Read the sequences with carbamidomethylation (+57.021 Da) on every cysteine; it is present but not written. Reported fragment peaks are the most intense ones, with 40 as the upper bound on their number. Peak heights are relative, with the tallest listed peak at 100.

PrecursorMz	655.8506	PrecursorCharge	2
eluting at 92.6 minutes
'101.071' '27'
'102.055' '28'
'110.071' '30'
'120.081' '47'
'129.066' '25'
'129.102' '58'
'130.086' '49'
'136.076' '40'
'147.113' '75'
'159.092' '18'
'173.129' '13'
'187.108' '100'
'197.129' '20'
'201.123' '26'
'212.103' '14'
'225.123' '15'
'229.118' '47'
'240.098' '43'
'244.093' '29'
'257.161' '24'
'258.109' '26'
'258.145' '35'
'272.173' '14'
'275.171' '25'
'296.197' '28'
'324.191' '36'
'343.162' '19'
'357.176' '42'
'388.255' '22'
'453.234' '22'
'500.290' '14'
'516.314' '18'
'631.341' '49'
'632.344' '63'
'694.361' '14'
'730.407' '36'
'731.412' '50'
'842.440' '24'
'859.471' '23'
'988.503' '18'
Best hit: (pyro)-QLVEQVDQIQK
Conf.: very strong
Molecular formula: C57H95N15O20; Theoretical neutral mass: 1309.6878 Da; Share of listed intensity explained: 48%; Cleavages seen: 9 of 10; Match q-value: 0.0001; Taxon: Dicentrarchus labrax
Assignments: 147.113 [y1] | 275.171 [y2] | 388.255 [y3] | 516.314 [y4] | 631.341 [y5] | 730.407 [y6] | 225.123 [b2] | 324.191 [b3] | 453.234 [b4] | 129.102 [y1-H2O] | 130.086 [y1-NH3] | 257.161 [y2-H2O] | 258.145 [y2-NH3] | 197.129 [a2] | 296.197 [a3] | 343.162 [internal QVD] | 357.176 [internal VEQ] | 101.071 [imm. Q] | 102.055 [imm. E]

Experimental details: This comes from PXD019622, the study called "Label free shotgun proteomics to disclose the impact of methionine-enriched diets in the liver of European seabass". Source organism: Dicentrarchus labrax. The protease used was trypsin. MS/MS acquired on Q Exactive.